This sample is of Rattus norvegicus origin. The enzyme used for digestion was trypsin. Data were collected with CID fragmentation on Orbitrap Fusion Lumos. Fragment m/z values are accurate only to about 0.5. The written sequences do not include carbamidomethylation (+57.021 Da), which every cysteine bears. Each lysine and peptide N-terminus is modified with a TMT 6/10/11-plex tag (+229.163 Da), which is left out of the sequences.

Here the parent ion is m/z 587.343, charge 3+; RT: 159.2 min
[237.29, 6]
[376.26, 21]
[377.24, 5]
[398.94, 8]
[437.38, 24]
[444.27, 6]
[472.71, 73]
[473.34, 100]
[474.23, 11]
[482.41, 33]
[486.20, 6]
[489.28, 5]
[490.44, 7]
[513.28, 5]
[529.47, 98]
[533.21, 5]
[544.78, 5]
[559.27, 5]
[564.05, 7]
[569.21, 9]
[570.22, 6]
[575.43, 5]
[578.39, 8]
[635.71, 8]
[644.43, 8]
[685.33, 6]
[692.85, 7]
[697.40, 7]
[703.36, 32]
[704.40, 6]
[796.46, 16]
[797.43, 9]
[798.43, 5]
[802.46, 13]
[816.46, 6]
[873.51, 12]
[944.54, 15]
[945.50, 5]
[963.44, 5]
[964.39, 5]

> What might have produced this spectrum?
{"GTITSIAALDDPK": "99%"}

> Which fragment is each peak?
y2 or a3	473.34
b9^2	529.47
b8^2	472.71
y4	703.36
b7^2	437.38
y1	376.26
b8	944.54
b6	802.46
b7	873.51
b11^2	644.43
b12^2	692.85
y2^2	237.29
y4 isotope	704.40
y5	816.46
y6^2	444.27
y4-18	685.33
y1 isotope	377.24
b8 isotope	945.50

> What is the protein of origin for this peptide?
Endoglin (Eng, A0ABK0LGP3), residues 302 to 314.

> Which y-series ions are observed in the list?
y1, y2, y4, y5 and y6.